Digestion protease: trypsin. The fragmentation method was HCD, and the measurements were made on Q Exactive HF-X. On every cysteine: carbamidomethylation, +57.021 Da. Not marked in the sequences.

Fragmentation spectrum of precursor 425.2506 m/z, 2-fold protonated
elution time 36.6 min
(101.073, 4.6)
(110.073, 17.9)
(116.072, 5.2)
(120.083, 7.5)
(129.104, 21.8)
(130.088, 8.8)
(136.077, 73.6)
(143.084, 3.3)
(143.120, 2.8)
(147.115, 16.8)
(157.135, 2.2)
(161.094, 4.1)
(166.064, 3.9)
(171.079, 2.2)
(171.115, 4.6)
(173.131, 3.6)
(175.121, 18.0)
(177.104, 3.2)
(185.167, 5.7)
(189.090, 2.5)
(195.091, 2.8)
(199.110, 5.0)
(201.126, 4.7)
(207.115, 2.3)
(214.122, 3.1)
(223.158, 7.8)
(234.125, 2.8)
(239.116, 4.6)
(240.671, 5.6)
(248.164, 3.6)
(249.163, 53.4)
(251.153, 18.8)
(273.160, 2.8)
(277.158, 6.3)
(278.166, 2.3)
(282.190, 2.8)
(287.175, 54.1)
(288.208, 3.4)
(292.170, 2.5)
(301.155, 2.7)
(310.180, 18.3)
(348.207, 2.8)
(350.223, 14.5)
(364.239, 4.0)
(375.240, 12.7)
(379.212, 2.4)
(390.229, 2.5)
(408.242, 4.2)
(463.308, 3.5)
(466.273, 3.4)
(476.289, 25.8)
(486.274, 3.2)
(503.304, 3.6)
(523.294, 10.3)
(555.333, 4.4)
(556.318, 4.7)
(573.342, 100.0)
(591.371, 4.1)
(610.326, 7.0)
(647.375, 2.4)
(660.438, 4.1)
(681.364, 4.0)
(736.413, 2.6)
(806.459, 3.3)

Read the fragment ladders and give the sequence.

The neutral mass of the precursor (m/z 425.2506, 2+) is 848.487 Da.

In the y series, reading runs from the C-terminus and begins at water plus a proton (19.018):
y1 175.121: +156.103 = R
y2 288.208: +113.087 = L/I
y3 375.240: +87.032 = S
y4 476.289: +101.049 = T
y5 573.342: +97.053 = P
y6 736.413: +163.071 = Y
Remaining mass between the last y ion and MH+: 113.08 = L/I

The peptide comes out as LYPTSIR, calculated mass 848.476 Da. The steps do not tell L from I, so the letters chosen there are not shown by the ladders.

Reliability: 99%
Fragment annotation: 136.077: imm Y, 161.094: int. TS-CO, 171.079: int. TS-H2O, 171.115: int. PT-CO, 173.131: int. SI-CO, 175.121: y1, 189.090: int. TS, 199.110: int. PT, 201.126: int. SI, 249.163: a2, 277.158: b2, 278.166: y5-H2O++, 287.175: y5++, 288.208: y2, 375.240: y3, 476.289: y4, 555.333: y5-H2O, 556.318: y5-NH3, 573.342: y5, 736.413: y6
Another precursor seems to contribute: VLHIQASGGVYK, charge 3, m/z 424.58; its peaks: 147.115: y1, 310.180: y2, 350.223: b3, 463.308: b4, 466.273: y4, 523.294: y5, 591.371: b5, 610.326: y6, 681.364: y7, 806.459: b8